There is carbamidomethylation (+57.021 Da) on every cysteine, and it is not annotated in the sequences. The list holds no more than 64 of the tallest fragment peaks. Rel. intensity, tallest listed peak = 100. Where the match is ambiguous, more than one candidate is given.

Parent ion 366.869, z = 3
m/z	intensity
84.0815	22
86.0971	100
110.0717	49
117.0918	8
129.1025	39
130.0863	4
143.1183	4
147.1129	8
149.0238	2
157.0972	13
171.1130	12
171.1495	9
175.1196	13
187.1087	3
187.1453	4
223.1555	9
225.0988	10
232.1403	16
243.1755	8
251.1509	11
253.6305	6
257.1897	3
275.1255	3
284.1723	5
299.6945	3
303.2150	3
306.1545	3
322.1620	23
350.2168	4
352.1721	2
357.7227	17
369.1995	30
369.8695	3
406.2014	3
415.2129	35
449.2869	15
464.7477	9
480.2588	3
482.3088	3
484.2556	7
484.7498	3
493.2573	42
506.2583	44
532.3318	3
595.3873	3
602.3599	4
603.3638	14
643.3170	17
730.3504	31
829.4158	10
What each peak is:
175.1196,y1
232.1403,y2
369.1995,y3
506.2583,y4
253.6305,y4^2
643.3170,y5
322.1620,y5^2
730.3504,y6
829.4158,y7
415.2129,y7^2
464.7477,y8^2
493.2573,y9^2
171.1130,b2
352.1721,y3-NH3
484.2556,y9-H2O^2
143.1183,a2
129.1025,internal-GV-CO
157.0972,internal-GV
187.1087,internal-VS
225.0988,internal-SH
275.1255,internal-HH
86.0971,imm(L/I)
110.0717,imm(H)
Best hit: LGVVSHHHGR (high)
PTMs: none
Bonds covered: 9 of 9
Source protein: RCK C-terminal domain-containing protein (FRAAL4524, Q0RH67)
Organism: Frankia alni

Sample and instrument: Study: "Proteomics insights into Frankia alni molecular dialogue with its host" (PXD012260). Species of origin: Frankia alni ACN14a. Proteins briefly run into SDS-PAGE, excised as a single band, trypsin-digested; peptides analysed by nanoLC-MS/MS on a Q Exactive HF. Experimental condition: strain: ACN14a. The peptides come from proteins digested with trypsin.